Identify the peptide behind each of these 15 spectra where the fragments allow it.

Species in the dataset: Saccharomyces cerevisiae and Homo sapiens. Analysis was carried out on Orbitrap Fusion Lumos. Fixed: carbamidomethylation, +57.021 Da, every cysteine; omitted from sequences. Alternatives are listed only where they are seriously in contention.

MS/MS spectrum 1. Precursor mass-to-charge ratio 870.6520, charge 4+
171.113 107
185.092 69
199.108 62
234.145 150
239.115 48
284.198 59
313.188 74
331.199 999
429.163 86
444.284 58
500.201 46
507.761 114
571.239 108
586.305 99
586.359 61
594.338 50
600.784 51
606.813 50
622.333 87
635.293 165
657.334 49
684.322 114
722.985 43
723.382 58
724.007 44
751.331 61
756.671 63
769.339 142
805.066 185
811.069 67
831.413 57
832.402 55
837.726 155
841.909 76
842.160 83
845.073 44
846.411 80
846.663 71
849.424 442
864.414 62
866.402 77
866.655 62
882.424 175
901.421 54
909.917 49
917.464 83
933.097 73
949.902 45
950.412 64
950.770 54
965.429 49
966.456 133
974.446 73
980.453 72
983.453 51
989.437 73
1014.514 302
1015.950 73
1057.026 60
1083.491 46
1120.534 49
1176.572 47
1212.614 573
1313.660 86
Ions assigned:
y3: 331.20
y12: 1212.61
b9-H3PO4: 849.42
y10: 1014.51
b12-H3PO4++: 635.29
y2: 234.15
b18-H3PO4++: 966.46
y10++: 507.76
internal-PSEDAA: 571.24
b2: 171.11
b6: 622.33
y13: 1313.66
internal-PSED: 429.16
y9: 917.46
precursor-NH3++++: 866.40
y3-H2O: 313.19
internal-PS: 185.09
b17-H2O++ iso1: 950.41
b20+++: 756.67
internal-TP: 199.11
precursor-NH3++++ iso1: 866.66
y6: 586.36
y20++: 1057.03
b3: 284.20
y4: 444.28
b7: 723.38
b11++: 600.78
y12++: 606.81
a6: 594.34
y13++: 657.33
b26+++: 965.43
b17-H3PO4++: 909.92
internal-HT: 239.12
internal-PSEDA: 500.20
b17-H2O++: 949.90
y23+++: 845.07
b19+++: 722.99
Best match: GLLSNHTGS[Phospho]PRS[Phospho]PSTTYLHTPTPSEDAAIPSK (90%)
Elemental formula: C143H229N41O56P2
Calculated monoisotopic mass: 3478.5807 Da
Residues the ladder does not order: G1-L2, S4-H6, G8-S9, P10-R11, P13-H19, P21-T22, S24-D26, S31-K32

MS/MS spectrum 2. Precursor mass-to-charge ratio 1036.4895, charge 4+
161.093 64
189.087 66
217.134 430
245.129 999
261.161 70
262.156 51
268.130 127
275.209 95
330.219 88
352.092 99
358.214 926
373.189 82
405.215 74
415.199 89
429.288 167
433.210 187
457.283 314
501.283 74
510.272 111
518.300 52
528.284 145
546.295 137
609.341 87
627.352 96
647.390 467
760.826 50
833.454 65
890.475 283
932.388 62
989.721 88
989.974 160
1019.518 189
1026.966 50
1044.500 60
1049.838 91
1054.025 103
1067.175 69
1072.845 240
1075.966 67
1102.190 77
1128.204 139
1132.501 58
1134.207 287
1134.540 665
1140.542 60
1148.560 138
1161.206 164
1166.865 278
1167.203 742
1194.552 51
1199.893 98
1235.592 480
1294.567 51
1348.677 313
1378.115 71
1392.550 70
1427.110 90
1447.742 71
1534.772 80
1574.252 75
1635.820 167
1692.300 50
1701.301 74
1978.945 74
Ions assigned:
internal-PF: 245.13
internal-PFI: 358.21
y31+++ iso1: 1167.20
y11: 1235.59
y5: 647.39
internal-PF-CO: 217.13
internal-PFIV: 457.28
y12: 1348.68
y8: 890.48
y31+++: 1166.87
y9: 1019.52
b4: 433.21
y15: 1635.82
y18++: 989.97
b5-H2O: 528.28
y10: 1148.56
b5: 546.30
b3-H2O: 268.13
y19++: 1054.03
internal-PSS[Phospho]: 352.09
y32+++: 1199.89
b6-H2O: 627.35
y2: 275.21
y28+++: 1049.84
b4-H2O: 415.20
internal-PFQ: 373.19
y14: 1534.77
y28++: 1574.25
y18: 1978.95
internal-PFQK: 501.28
a4: 405.22
y13: 1447.74
internal-FI: 261.16
b2: 189.09
y7: 833.45
a2: 161.09
a5: 518.30
b11: 1194.55
Best match: STPFIVPSS[Phospho]PTEQEGRQDKPMDTSVLSEEGGEPFQKK (80%); STPFIVPS[Phospho]SPTEQEGRQDKPMDTSVLSEEGGEPFQKK (15%)
The peaks do not settle the modification site.

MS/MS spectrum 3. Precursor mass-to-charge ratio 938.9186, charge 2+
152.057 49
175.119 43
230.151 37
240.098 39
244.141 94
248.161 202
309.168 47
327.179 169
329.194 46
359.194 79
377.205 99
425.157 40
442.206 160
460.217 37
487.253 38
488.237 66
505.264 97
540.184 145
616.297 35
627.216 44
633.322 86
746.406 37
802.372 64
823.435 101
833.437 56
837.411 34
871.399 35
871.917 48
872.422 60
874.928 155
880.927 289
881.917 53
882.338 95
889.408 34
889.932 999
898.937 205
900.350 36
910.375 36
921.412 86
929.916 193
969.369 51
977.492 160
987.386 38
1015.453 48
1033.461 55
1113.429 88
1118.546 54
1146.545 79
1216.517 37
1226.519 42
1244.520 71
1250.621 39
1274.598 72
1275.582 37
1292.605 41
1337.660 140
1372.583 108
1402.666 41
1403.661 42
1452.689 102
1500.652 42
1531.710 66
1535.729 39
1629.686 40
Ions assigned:
precursor-H3PO4++: 889.93
y2: 248.16
precursor-H2O++: 929.92
b3-H3PO4: 327.18
b4-H3PO4: 442.21
y9: 977.49
b4: 540.18
y13: 1337.66
b13: 1372.58
y14: 1452.69
y3: 377.21
y4: 505.26
b8-H2O: 882.34
b2: 244.14
b11-H2O: 1113.43
y5: 633.32
b12-H3PO4: 1146.55
y3-H2O: 359.19
b13-H3PO4: 1274.60
b12: 1244.52
y4-NH3: 488.24
b15-H3PO4: 1531.71
b8-H3PO4: 802.37
y7: 833.44
b11-H3PO4: 1033.46
b9-H2O: 969.37
b5: 627.22
b12-H2O: 1226.52
b14: 1500.65
b14-H3PO4 iso1: 1403.66
b14-H3PO4: 1402.67
b3: 425.16
b15: 1629.69
y12: 1250.62
y15-H3PO4: 1535.73
y4-H2O: 487.25
b9: 987.39
y2-H2O: 230.15
b13-H3PO4 iso1: 1275.58
a12: 1216.52
y6: 746.41
b8: 900.35
y5-NH3: 616.30
b9-H3PO4: 889.41
Best match: RST[Phospho]DSSSVSGSLQQETK (65%); RS[Phospho]TDSSSVSGSLQQETK (35%)
The peaks do not settle the modification site.

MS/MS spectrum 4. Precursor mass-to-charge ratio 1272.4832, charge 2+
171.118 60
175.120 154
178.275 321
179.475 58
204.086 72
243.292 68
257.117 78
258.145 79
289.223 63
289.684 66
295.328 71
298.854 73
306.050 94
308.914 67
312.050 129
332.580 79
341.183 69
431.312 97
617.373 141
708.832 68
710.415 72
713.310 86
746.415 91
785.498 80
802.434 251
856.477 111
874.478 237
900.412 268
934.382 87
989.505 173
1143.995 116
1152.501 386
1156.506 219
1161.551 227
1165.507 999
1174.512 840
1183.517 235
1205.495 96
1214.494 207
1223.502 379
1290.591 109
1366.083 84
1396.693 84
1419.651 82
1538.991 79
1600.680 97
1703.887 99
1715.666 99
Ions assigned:
precursor-H3PO4++: 1223.50
y7: 874.48
y10: 1161.55
y8: 989.51
y1: 175.12
y5: 617.37
y7-H2O: 856.48
y11: 1290.59
y14: 1715.67
y3: 431.31
y6: 746.42
y12: 1419.65
b3: 258.15
b4-H3PO4: 341.18
Best match: TGVT[Phospho]STSDS[Phospho]EEEGDDQEGEKKR (20%); TGVTS[Phospho]TSDS[Phospho]EEEGDDQEGEKKR (20%); TGVTSTS[Phospho]DS[Phospho]EEEGDDQEGEKKR (15%); TGVTST[Phospho]SDS[Phospho]EEEGDDQEGEKKR (10%)
The peaks do not settle the modification site.

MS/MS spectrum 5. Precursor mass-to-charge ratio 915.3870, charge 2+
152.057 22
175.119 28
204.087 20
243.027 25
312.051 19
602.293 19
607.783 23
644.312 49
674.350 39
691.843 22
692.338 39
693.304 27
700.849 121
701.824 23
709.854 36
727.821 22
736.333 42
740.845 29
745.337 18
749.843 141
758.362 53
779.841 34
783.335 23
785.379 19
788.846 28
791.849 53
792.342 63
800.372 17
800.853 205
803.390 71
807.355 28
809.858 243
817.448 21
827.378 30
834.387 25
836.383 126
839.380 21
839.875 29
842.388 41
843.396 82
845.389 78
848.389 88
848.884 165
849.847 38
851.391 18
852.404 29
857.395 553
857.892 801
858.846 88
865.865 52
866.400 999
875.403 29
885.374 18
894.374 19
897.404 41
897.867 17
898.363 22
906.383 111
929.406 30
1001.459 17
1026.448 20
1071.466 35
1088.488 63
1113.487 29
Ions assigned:
precursor-H3PO4++: 866.40
b14-H3PO4++: 800.85
y12++: 749.84
y12-H3PO4++: 700.85
precursor-H2O++: 906.38
y7: 803.39
y10-H3PO4: 1088.49
y13-H3PO4++: 758.36
b5: 644.31
b13-H3PO4++: 736.33
y6: 674.35
b14++: 849.85
b8-H3PO4: 929.41
y12-H2O++: 740.85
y13++: 807.36
b10-H3PO4++: 607.78
b7: 898.36
y7-H2O: 785.38
b7-H3PO4: 800.37
y9-H3PO4: 1001.46
Best match: SEDRRSS[Phospho]EEREAGEI (60%); SEDRRS[Phospho]SEEREAGEI (40%)
The peaks do not settle the modification site.

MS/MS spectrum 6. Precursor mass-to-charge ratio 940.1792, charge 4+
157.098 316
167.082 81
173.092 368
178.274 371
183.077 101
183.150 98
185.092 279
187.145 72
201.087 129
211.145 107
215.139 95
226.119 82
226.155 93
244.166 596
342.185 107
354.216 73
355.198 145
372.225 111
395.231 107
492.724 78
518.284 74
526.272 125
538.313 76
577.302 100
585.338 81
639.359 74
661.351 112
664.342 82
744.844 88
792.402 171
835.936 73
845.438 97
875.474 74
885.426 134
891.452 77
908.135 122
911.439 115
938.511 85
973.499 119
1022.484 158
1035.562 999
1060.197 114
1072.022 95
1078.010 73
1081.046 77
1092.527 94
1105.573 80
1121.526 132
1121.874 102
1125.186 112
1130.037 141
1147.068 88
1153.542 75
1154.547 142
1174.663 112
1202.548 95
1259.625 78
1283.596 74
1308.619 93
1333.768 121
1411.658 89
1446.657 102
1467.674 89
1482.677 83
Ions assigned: -
Best match: unassigned

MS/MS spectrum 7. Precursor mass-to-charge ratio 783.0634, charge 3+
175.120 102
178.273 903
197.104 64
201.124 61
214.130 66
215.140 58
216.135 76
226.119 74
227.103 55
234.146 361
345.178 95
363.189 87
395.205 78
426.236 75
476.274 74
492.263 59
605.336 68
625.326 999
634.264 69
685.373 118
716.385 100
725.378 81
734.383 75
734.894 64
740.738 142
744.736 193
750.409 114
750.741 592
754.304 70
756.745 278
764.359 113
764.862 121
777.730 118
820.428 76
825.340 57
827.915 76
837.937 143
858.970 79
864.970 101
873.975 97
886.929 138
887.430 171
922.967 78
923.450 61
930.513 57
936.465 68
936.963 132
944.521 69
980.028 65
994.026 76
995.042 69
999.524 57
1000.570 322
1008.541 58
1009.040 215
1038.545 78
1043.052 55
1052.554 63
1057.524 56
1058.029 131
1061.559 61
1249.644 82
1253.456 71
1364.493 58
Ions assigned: -
Best match: unidentified

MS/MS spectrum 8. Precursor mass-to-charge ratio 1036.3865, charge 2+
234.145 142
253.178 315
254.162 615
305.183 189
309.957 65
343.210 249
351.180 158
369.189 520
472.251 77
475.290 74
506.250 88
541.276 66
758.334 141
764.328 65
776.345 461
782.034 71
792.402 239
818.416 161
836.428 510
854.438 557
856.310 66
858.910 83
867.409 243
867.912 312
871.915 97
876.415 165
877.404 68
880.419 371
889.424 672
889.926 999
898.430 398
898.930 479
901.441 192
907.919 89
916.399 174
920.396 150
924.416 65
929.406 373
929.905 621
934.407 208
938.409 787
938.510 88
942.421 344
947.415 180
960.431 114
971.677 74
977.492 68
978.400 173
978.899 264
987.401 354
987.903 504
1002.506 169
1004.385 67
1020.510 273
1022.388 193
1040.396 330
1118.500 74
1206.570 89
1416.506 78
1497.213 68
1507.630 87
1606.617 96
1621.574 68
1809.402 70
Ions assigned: -
Best match: not identified

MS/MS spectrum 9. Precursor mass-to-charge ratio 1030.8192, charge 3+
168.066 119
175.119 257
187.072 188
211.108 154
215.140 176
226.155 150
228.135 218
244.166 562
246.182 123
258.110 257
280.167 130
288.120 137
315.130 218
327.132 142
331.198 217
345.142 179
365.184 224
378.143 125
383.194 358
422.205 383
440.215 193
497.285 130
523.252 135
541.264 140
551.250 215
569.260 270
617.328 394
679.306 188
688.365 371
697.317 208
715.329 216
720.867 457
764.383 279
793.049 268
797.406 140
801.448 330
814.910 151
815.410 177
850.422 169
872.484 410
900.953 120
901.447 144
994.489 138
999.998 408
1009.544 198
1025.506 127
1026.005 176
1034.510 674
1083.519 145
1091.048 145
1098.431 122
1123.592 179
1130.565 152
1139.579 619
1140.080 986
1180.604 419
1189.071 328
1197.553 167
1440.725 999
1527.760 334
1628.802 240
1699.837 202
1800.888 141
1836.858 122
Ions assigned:
y15: 1440.73
y24-H3PO4++ iso1: 1140.08
y22-H3PO4++: 1034.51
y24-H3PO4++: 1139.58
y2: 244.17
y15++: 720.87
y13: 1180.60
y9: 872.48
y21++: 1000.00
y6: 617.33
y7: 688.37
b4-H2O: 383.19
y16: 1527.76
y8: 801.45
y16++: 764.38
b6-H2O: 569.26
internal-EQ: 258.11
y17: 1628.80
internal-GEQ: 315.13
y3: 331.20
b7: 715.33
b7-H2O: 697.32
y18: 1699.84
y10: 1009.54
b5-H2O: 440.22
internal-GE: 187.07
y12: 1123.59
internal-GTGE: 345.14
y17++ iso1: 815.41
a2: 215.14
y18++: 850.42
y17++: 814.91
y2-H2O: 226.16
y23-H3PO4++: 1091.05
y19++ iso1: 901.45
y19: 1800.89
b10-H3PO4: 994.49
internal-TGE: 288.12
internal-PLS[Phospho]: 378.14
y19++: 900.95
Best match: ELGTGEQPLS[Phospho]PTTATSPYGGGHALAGQTSPK (99%)
Elemental formula: C129H205N36O50P
Calculated monoisotopic mass: 3089.4343 Da
Residues the ladder does not order: E1-Q7, P8-S10, P11-T12, P17-Y18, G26-T28, P30-K31

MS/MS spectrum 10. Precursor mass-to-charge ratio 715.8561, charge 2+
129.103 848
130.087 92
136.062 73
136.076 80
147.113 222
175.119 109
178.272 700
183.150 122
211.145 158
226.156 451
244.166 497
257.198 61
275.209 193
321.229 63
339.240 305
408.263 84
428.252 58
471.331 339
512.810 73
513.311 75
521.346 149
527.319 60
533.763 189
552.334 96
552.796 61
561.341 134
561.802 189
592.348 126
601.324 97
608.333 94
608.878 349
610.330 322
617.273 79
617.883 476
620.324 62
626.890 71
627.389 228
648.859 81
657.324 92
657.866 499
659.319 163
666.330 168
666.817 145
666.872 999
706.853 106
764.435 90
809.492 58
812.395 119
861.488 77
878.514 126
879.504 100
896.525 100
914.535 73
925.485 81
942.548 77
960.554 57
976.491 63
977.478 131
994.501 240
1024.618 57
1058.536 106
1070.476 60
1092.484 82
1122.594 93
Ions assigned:
precursor-H3PO4++: 666.87
y1-H2O: 129.10
internal-PK: 226.16
y4: 471.33
y11-H3PO4++: 610.33
b3: 339.24
y9-H3PO4: 994.50
y6-H3PO4: 627.39
y1: 147.11
y2: 275.21
y10-H3PO4++: 561.80
y11++: 659.32
b2: 211.15
b5-H3PO4: 521.35
a2: 183.15
y7: 812.40
b10-H3PO4: 1058.54
precursor-H2O++: 706.85
y10-H3PO4: 1122.59
y1-NH3: 130.09
b4-H3PO4: 408.26
y9: 1092.48
y8: 925.49
b3-H2O: 321.23
y5-H2O: 620.32
y2-H2O: 257.20
Best match: LPKS[Phospho]LSSS[Phospho]PVKK (75%); LPKS[Phospho]LSS[Phospho]SPVKK (15%)
The peaks do not settle the modification site.

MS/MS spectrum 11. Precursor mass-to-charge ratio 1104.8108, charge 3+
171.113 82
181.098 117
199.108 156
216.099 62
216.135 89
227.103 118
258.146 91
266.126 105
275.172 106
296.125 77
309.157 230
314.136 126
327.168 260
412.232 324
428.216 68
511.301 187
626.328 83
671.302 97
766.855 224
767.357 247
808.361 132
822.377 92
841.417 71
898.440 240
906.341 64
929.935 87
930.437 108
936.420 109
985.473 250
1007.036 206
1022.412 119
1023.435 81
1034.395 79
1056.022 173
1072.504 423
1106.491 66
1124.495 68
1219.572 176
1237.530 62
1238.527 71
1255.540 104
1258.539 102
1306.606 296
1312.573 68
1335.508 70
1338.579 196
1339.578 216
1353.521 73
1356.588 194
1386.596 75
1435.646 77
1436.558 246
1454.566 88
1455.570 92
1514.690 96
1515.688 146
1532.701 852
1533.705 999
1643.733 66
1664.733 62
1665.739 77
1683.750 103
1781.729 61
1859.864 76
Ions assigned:
y14 iso1: 1533.71
y14: 1532.70
y10: 1072.50
y3: 412.23
y12: 1306.61
internal-PTQ: 327.17
y9: 985.47
y14++ iso1: 767.36
b13-H2O: 1436.56
y8: 898.44
internal-PTQ-H2O: 309.16
y14++: 766.86
b13-H3PO4: 1356.59
y4: 511.30
y11: 1219.57
internal-TP: 199.11
y14-NH3: 1515.69
b8-H3PO4: 808.36
internal-PES: 314.14
internal-PE: 227.10
internal-TP-H2O: 181.10
b9-H3PO4: 936.42
y17++ iso1: 930.44
y2: 275.17
internal-HQ: 266.13
b12-H3PO4: 1255.54
b7-H3PO4: 671.30
y14-H2O: 1514.69
y15-NH3++: 822.38
b13 iso1: 1455.57
y2-NH3: 258.15
b13: 1454.57
y17++: 929.94
y5: 626.33
internal-TP-CO: 171.11
b9: 1034.40
internal-PES-H2O: 296.13
y13: 1435.65
b12: 1353.52
y7: 841.42
b12-H2O: 1335.51
internal-TPTQ: 428.22
b11-H3PO4: 1124.50
y15-NH3: 1643.73
b8: 906.34
b2: 216.10
Best match: TNSDS[Phospho]ALHQSTMTPTQPESFSSGSQDVHQK (50%); TNS[Phospho]DSALHQSTMTPTQPESFSSGSQDVHQK (45%)
The peaks do not settle the modification site.

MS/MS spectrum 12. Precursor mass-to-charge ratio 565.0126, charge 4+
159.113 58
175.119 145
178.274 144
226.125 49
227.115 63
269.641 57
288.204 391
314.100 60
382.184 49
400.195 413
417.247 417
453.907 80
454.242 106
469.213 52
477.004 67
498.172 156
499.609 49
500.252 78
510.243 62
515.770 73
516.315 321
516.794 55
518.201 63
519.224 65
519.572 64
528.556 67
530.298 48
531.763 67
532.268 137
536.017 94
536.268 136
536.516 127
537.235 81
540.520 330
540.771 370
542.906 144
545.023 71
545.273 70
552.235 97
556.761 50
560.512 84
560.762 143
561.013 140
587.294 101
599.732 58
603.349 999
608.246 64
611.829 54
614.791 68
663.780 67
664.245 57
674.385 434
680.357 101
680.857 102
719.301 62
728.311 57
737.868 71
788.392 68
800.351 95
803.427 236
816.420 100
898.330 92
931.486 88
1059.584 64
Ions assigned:
y5: 603.35
y6: 674.39
y3: 417.25
b4-H3PO4: 400.20
y2: 288.20
precursor-H3PO4++++ iso1: 540.77
precursor-H3PO4++++: 540.52
y4: 516.32
y7: 803.43
b4: 498.17
y1: 175.12
precursor-NH3++++: 560.76
precursor-NH3++++ iso1: 561.01
y11+++ iso1: 454.24
y11++ iso1: 680.86
y11++: 680.36
y15+++: 587.29
b14+++: 552.24
b8-H3PO4: 800.35
b8: 898.33
y8: 931.49
precursor-H2O++++: 560.51
y11+++: 453.91
y12++: 737.87
b11-H3PO4++: 614.79
y13++: 788.39
b13+++: 528.56
b11++: 663.78
y9: 1059.58
b9++: 518.20
b2-NH3: 227.12
b12-NH3++: 719.30
b10++: 599.73
b6-H2O: 664.25
y10++: 611.83
b9-H3PO4++: 469.21
y9++: 530.30
Best match: SRSS[Phospho]PSTDHYKQEASVELR (60%); S[Phospho]RSSPSTDHYKQEASVELR (20%); SRS[Phospho]SPSTDHYKQEASVELR (15%)
The peaks do not settle the modification site.

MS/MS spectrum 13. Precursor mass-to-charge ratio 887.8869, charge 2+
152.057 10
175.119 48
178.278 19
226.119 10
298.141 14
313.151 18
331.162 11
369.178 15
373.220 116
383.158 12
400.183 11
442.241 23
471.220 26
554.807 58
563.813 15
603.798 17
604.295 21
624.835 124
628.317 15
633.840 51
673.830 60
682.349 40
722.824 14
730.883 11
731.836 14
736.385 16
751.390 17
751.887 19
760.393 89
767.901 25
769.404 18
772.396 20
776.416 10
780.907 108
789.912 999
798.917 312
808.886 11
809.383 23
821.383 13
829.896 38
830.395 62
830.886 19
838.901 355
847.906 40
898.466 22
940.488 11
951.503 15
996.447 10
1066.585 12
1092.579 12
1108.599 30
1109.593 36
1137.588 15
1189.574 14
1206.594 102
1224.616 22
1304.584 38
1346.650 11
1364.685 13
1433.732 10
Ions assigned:
precursor-H3PO4++: 838.90
y3: 373.22
y9: 1206.59
y11-H3PO4++: 673.83
y9-H3PO4++: 554.81
y1: 175.12
b11-H3PO4: 1304.58
y9-H3PO4 iso1: 1109.59
y9-H3PO4: 1108.60
b5-H3PO4: 471.22
y4-H3PO4: 442.24
y7-H3PO4: 898.47
y9++ iso1: 604.30
b3-H2O: 313.15
y9++: 603.80
y5-H3PO4: 628.32
b9-H3PO4: 951.50
b10-H3PO4: 1137.59
y11++: 722.82
y9-NH3: 1189.57
b3: 331.16
y11-H3PO4: 1346.65
y7: 996.45
Best match: SKDAS[Phospho]PINRWS[Phospho]PTR (95%)
Elemental formula: C69H113N23O28P2
Calculated monoisotopic mass: 1773.7601 Da
Residues the ladder does not order: S1-D3, A4-S5, P6-I7, N8-S11, P12-T13

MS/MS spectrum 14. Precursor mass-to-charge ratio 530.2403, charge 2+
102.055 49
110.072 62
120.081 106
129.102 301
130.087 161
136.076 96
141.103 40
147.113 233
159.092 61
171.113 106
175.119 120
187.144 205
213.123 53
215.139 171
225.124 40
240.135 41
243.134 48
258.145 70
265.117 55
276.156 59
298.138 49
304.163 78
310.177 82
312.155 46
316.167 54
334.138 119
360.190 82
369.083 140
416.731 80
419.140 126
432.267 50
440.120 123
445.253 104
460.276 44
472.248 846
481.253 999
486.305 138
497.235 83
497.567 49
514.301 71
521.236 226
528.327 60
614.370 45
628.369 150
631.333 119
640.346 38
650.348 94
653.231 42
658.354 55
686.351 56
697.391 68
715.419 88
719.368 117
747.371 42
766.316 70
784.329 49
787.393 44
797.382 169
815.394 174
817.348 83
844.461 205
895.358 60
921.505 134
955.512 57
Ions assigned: -
Best match: not identified

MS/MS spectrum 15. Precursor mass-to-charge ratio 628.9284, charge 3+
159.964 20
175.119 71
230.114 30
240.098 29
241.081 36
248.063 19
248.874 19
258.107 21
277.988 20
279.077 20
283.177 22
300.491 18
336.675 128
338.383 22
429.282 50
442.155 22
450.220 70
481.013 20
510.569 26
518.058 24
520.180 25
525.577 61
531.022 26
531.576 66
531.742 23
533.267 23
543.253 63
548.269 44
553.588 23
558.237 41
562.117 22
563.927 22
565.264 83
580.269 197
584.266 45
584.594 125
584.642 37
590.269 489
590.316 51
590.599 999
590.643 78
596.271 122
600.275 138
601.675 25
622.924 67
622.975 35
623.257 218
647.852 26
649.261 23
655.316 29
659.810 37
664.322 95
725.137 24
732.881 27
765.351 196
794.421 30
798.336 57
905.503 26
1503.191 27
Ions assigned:
precursor-NH3+++: 623.26
y14-H3PO4++: 765.35
y11-H3PO4++: 600.28
y5++: 336.68
precursor-H3PO4+++: 596.27
y12-H3PO4++: 664.32
y1: 175.12
y8-H3PO4++: 450.22
precursor-H2O+++: 622.92
y10-H3PO4++: 543.25
b14++: 798.34
b11-H3PO4++: 558.24
b2-NH3: 241.08
a2: 230.11
y5-NH3: 655.32
b2-H2O: 240.10
y11++: 649.26
b4-H2O: 442.16
b2: 258.11
Best match: QESDKNGESAS[Phospho]PERDR (80%); QESDKNGES[Phospho]ASPERDR (20%)
The peaks do not settle the modification site.